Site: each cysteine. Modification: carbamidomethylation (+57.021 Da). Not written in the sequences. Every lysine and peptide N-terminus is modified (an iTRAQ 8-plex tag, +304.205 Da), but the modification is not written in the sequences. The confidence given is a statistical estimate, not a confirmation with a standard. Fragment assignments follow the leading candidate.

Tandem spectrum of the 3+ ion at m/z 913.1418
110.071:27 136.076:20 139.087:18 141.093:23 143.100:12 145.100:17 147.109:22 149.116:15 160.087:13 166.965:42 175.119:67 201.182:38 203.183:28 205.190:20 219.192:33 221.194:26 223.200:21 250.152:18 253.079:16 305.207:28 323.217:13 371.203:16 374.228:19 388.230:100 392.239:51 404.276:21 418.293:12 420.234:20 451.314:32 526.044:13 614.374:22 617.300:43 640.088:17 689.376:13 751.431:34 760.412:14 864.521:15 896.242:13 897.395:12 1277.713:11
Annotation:
y2 +KY: 614.374
y3 +H: 751.431
y4 +I: 864.521
y8: 1277.713
b1 +S: 392.239
b4 +PAE: 689.376
b5 +A: 760.412
immonium H: 110.071
immonium Y: 136.076
Peptide candidates: {"SPAEASNEQELGEQVIHKY": "90%"}
Modified residues: only the fixed ones
Monoisotopic mass: 2736.4180 Da
Precursor mass error: -5.3 ppm
Backbone bonds with an ion: 7 of 18
Protein match: Integrin alpha 8 (C7M84_014185, A0A3R7QHL0)
Organism: Penaeus vannamei
Termini: one end was not made by the enzyme

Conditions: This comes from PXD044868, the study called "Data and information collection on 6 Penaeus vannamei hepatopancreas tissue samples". The specimen is from Penaeus vannamei. Proteins were cut into peptides with trypsin. Measurements were performed with Q Exactive HF as the instrument.